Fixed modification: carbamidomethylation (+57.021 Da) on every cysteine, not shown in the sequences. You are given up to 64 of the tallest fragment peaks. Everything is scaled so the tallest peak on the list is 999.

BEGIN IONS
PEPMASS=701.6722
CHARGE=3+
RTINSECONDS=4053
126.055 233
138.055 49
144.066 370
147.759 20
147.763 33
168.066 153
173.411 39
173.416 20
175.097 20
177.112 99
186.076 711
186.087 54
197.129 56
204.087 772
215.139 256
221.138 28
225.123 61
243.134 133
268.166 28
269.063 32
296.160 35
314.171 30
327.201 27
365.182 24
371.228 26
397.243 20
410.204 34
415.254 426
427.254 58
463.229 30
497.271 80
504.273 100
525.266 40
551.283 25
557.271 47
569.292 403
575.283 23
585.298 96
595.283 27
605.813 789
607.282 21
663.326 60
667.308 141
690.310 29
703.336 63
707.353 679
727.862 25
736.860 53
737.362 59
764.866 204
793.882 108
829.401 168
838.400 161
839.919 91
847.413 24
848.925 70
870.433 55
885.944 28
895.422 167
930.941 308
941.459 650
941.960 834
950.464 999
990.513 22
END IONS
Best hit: ELANFDPS(+203.08)RPGPPS(+203.08)GR
Assignment confidence: 40%
Observed mass: 2101.995 Da
Peak labels:
215.139 a2
225.123 b2-18
243.134 b2
296.160 b3-18
314.171 b3
410.204 b4-18
557.271 b5-18
575.283 b5
690.310 b6
707.353 y10^2+
764.866 y11^2+
829.401 y12-18^2+
838.400 y12^2+
870.433 y7
895.422 y13^2+
930.941 y14^2+

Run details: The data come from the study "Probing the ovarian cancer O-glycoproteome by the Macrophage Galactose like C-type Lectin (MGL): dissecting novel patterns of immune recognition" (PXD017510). The sample originates from Homo sapiens. Cell lysate or neuraminidase-treated conditioned medium digested with trypsin, C18 cleanup, neuraminidase, VVA lectin weak affinity chromatography enrichment of Tn glycopeptides, StageTip desalting; nanoLC Orbitrap Fusion with top-5 HCD and ETD fragmentation. Recorded for this sample: strain: OVCAR-3; material: secretome (conditioned culture medium); genotype: COSMC knockout (SimpleCell); medium: RPMI 1640 with 10% fetal calf serum; health: ovarian cancer; extract: VVA lectin weak affinity chromatography Tn-glycopeptide enrichment. Protein cleavage by trypsin. Run on Orbitrap Fusion, fragmented with HCD.